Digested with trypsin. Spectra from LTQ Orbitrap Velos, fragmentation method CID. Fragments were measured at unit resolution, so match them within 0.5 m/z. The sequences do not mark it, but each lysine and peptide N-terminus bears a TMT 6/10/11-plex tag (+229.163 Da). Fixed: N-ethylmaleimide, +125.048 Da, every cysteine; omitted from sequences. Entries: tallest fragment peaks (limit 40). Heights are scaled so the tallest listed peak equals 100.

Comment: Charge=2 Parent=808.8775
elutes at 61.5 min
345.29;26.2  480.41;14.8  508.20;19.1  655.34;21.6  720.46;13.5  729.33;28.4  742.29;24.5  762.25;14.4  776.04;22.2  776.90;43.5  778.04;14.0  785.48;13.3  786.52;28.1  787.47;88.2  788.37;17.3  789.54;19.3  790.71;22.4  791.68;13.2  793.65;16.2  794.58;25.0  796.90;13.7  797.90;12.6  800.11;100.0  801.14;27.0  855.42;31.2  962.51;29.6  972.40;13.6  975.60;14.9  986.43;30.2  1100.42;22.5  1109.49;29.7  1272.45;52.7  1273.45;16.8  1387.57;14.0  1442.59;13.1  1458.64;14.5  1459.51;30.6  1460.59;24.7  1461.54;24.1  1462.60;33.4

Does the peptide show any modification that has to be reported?
No modification to report.

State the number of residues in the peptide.
A total of 10 residues.

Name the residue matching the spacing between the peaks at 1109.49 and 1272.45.
Here the gap is 162.96, a match for tyrosine (Y) with its residue mass of 163.06.

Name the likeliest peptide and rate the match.
DYFSLMNCNR
Assignment confidence: 0.99

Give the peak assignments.
762.25 (y5), 962.51 (y7), 1109.49 (y8), 1272.45 (y9), 345.29 (b1), 508.20 (b2), 655.34 (b3), 742.29 (b4), 855.42 (b5), 986.43 (b6), 1100.42 (b7), 1442.59 (b9), 800.11 (precursor-H2O(2+)), 1273.45 (y9 iso1)

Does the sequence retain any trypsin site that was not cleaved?
Missed cleavages: none.

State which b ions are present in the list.
b1, b2, b3, b4, b5, b6, b7 and b9.

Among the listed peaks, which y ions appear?
y5, y7, y8 and y9.

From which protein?
Iron-sulfur cluster co-chaperone protein HscB (Hscb, Q8K3A0), residues 71 to 80.